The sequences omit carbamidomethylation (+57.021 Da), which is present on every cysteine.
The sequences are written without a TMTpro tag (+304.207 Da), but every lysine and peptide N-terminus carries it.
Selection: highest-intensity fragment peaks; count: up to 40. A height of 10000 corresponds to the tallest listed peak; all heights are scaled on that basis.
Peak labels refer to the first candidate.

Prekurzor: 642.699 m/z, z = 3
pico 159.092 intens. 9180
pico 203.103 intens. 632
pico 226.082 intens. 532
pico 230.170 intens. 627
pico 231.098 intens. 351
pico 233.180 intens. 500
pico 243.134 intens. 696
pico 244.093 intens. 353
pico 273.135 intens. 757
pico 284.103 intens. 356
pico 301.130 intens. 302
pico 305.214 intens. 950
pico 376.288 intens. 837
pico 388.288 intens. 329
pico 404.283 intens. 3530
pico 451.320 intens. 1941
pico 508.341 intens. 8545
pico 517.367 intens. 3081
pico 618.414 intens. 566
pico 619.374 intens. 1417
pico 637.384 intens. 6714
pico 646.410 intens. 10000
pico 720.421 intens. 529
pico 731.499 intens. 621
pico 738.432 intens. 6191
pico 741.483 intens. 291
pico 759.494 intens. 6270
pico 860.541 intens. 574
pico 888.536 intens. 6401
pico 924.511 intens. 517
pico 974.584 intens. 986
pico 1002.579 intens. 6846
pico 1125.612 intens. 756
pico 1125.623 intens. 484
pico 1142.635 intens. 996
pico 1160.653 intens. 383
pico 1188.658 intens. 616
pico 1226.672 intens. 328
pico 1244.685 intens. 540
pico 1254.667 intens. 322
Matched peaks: 451.320 [y1 +K]; 508.341 [y2 +G]; 637.384 [y3 +E]; 738.432 [y4 +T]; 924.511 [y5 +W]; 404.283 [b1 +V]; 517.367 [b2 +I]; 646.410 [b3 +E]; 759.494 [b4 +L]; 888.536 [b5 +E]; 1002.579 [b6 +N]; 1188.658 [b7 +W]; 619.374 [y3-H2O]; 720.421 [y4-H2O]; 741.483 [b4-H2O]; 376.288 [a1]; 618.414 [a3]; 731.499 [a4]; 860.541 [a5]; 974.584 [a6]; 203.103 [internal TE-CO]; 226.082 [internal EN-H2O]; 231.098 [internal TE]; 243.134 [internal IE]; 244.093 [internal EN]; 273.135 [internal NW-CO]; 301.130 [internal NW]; 159.092 [W immonium]; 305.214 [tag ion]
Match: VIELENWTEGK
Estimated confidence: 0.99
Modifications: only the fixed ones
Calculated mass: 1925.0755 Da
Explained intensity: 93%
Bonds covered: 10 of 10
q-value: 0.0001
Source protein: Ethylmalonyl-CoA decarboxylase (Echdc1, Q6AYG5)
Order taken from the database: none

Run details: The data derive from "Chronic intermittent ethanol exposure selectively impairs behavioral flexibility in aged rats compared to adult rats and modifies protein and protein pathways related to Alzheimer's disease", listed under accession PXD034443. The sample is from Rattus norvegicus. Sample details: material: hippocampus; time: aged (70 weeks old at start); tmt mix: ethanol gavage and water gavage rats; fraction: 3. The peptides result from digestion with trypsin. Spectra were acquired on Q Exactive HF.